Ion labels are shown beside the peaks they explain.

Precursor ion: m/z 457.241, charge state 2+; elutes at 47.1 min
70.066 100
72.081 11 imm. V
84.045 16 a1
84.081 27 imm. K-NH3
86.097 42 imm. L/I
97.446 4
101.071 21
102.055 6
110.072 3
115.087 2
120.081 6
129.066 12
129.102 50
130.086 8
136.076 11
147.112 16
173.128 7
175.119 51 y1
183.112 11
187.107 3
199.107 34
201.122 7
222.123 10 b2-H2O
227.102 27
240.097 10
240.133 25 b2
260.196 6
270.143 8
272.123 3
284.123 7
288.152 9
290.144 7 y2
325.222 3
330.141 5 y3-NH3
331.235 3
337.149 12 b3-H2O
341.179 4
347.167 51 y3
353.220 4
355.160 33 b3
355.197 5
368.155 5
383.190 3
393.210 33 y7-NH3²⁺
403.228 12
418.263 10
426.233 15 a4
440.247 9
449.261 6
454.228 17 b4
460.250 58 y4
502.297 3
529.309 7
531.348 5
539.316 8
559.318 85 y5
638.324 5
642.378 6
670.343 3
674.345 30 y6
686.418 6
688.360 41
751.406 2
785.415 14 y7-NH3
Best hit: Q(-17.03)KDVLGDR (15%); else GAPEGVIDR (10%)
Different peptides fit this precursor.

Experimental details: Source organism: Mus musculus. Recorded for this sample: material: whole brain lysate immunoprecipitate; treatment: anti-Gαo IP, GTPγS; dose: 100 µM nucleotide; extract: gel plug in-gel tryptic digest. enzyme=trypsin. Data were collected with HCD fragmentation on Q Exactive Plus.